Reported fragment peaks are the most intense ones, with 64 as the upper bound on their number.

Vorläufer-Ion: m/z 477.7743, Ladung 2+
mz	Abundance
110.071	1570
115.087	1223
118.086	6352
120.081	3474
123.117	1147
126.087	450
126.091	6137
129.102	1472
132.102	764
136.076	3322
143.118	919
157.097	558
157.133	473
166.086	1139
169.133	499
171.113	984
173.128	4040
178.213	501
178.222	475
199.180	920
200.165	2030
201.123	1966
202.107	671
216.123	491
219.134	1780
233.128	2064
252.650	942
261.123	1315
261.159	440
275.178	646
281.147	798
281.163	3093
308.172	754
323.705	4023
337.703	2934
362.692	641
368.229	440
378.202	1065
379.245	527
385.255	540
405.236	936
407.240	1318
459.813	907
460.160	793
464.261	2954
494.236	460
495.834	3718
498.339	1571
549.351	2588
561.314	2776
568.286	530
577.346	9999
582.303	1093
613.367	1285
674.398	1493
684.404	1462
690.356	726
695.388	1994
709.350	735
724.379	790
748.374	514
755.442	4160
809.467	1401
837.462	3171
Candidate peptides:
* GLVHGLPYV (98%)
Modifications: none
Molecular formula: C46H71N11O11
Theoretical neutral mass: 953.5335 Da
Error: +0.6 ppm
Share of listed intensity explained: 38%
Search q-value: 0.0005
Taxon: Homo sapiens
Residues the ladder does not order: G1-L2, V3-H4
Interpreted peaks: 110.071 [H immonium], 118.086 [y1], 136.076 [Y immonium], 143.118 [a2], 171.113 [b2], 281.147 [y2], 308.172 [internal HGL], 337.703 [b7^2+], 378.202 [y3], 379.245 [a4], 407.240 [b4], 464.261 [b5], 549.351 [a6], 577.346 [b6], 674.398 [b7], 809.467 [a8], 837.462 [b8]

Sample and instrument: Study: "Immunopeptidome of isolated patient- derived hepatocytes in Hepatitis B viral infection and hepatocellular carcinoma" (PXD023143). Sample species: Homo sapiens. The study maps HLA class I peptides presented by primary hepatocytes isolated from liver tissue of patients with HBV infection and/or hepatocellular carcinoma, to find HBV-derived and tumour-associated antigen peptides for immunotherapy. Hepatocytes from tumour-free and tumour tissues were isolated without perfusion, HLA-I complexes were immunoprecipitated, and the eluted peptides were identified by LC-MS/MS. Conditions of this sample: extract: HLA-I bound peptides (immunoprecipitation). The spectra come from peptides that were not subjected to protease digestion. Instrument = Orbitrap Fusion Lumos; fragmentation = HCD.